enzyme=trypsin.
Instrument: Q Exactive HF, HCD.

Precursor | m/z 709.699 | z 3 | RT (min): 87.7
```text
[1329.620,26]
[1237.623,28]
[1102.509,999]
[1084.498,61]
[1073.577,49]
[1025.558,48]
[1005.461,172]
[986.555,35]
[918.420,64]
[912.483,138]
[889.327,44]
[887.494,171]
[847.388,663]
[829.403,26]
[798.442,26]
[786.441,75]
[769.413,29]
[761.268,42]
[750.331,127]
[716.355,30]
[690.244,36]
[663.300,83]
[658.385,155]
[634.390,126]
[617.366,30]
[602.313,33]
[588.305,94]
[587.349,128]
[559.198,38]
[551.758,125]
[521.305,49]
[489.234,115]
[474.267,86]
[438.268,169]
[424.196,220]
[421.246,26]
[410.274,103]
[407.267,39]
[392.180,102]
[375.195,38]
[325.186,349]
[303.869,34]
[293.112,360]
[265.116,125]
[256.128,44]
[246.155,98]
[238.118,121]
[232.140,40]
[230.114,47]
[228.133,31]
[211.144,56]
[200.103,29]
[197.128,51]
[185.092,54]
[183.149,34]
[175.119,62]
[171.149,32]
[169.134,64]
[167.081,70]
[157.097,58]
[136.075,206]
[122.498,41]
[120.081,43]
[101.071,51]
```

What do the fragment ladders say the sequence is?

The neutral mass is 2126.075 Da for the 3+ precursor at m/z 709.699.

Stepping through the y ions from the C-terminus, beginning from water plus a proton (19.018):
y1 175.119: +156.101 = R
y2 232.140: +57.021 = G
y 663.300: +431.160 = an unresolved gap
y 750.331: +87.031 = S
y 847.388: +97.057 = P
y 918.420: +71.032 = A
y 1005.461: +87.041 = S
y 1102.509: +97.048 = P
y 1329.620: +227.111 = a gap, perhaps L/I + N, or Q + V
Intact peptide (MH+) less the final y ion: 797.46 = an unresolved gap

Take a proton (1.007) as the start and read the b series from the N-terminus:
b2 293.112: +292.105 = a gap, perhaps E + Y
b3 392.180: +99.068 = V
b4 489.234: +97.054 = P
b5 588.305: +99.071 = V
b7 798.442: +210.137 = a gap, perhaps L/I + P
b8 912.483: +114.041 = N
b9 1025.558: +113.075 = L/I

The steps fix {292.105}VPV{210.137}NLPSAPS{431.160}GR, where a mass stands for residues that they leave open. L = Leu or Ile.

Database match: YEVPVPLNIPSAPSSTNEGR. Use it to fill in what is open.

292.105 Da is YE, whose residues add up to 292.106.
210.137 Da is PL, whose residues add up to 210.137.
431.160 Da is STNE, whose residues add up to 431.165.
Total: 2126.064 Da calculated, 2126.075 Da from the precursor.

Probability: 0.99
Annotation:
- y11, 1102.509
- y8, 847.388
- b2, 293.112
- int(PLN), 325.186
- y8^2+, 424.196
- imm(Y), 136.075
- y10, 1005.461
- int(PLNI), 438.268
- b8, 912.483
- y7, 750.331
- int(PVPLNI), 634.390
- a2, 265.116
- y11^2+, 551.758
- y4^2+, 238.118
- b4, 489.234
- b3, 392.180
- b5, 588.305
- y6, 663.300
- int(PS-H2O), 167.081
- y9, 918.420
- int(VP-CO), 169.134
- y1, 175.119
- y11-H2O, 1084.498
- int(PS-CO), 157.097
- int(PL), 211.144
- int(PS), 185.092
- int(VP), 197.128
- int(PVPLN), 521.305
- b9, 1025.558
- int(PSA), 256.128
- y2, 232.140
- int(PVPL), 407.267
- int(PL-CO), 183.149
- int(LN), 228.133
- y13, 1329.620
- b7, 798.442
Likely co-fragmented peptide: ADQEDMAQYSVTQAIVEAR, 3+, precursor 709.00. Ions: y2 246.155, y3 375.195, y4 474.267, b5 559.198, y5 587.349, y6 658.385, y7 786.441, y8 887.494, b8 889.327, y9 986.555